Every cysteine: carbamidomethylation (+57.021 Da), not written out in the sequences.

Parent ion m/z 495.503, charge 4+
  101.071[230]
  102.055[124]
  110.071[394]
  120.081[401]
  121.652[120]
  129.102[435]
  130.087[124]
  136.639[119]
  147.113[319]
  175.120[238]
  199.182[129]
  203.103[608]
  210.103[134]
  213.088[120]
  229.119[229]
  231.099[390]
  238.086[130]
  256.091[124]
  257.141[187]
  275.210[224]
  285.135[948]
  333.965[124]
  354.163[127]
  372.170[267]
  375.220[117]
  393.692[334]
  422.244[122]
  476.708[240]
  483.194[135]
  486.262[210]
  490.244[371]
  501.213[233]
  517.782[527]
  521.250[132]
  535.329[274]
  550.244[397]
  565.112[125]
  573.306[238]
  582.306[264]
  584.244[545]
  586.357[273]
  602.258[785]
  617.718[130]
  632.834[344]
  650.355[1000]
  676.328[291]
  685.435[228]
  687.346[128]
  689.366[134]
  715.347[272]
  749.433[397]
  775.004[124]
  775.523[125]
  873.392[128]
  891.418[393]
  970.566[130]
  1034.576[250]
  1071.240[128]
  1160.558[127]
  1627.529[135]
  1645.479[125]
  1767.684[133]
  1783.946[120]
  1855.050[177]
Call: FHSETLTEGDLVDLM(+15.99)KK
Confidence: high, 90%
Chemical formula: C86H139N21O30S | Calculated monoisotopic mass: 1977.9717 Da | Matched intensity: 69% | From protein: Carbonyl reductase [NADPH] 3 (CBR3, O75828) | Residues: 158-174 | Protein's organism: Homo sapiens | Residues whose order the peaks leave open: F1-H2, G9-L11
Assignments: 147.113 = y1, 275.210 = y2, 422.244 = y3, 535.329 = y4, 650.355 = y5, 749.433 = y6, 375.220 = y6(2+), 1034.576 = y9, 517.782 = y9(2+), 582.306 = y10(2+), 632.834 = y11(2+), 689.366 = y12(2+), 285.135 = b2, 372.170 = b3, 501.213 = b4, 602.258 = b5, 715.347 = b6, 129.102 = y1-H2O, 130.087 = y1-NH3, 586.357 = y5-CH4SO, 970.566 = y9-CH4SO, 573.306 = y10-H2O(2+), 354.163 = b3-H2O, 483.194 = b4-H2O, 584.244 = b5-H2O, 550.244 = b10-H2O(2+), 257.141 = a2, 687.346 = a6, 203.103 = internal ET-CO, 213.088 = internal ET-H2O, 229.119 = internal DL, 231.099 = internal ET, 102.055 = imm(E), 110.071 = imm(H), 120.081 = imm(F)

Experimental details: Sample from Homo sapiens. Digest: trypsin. Peptide fragmentation: HCD.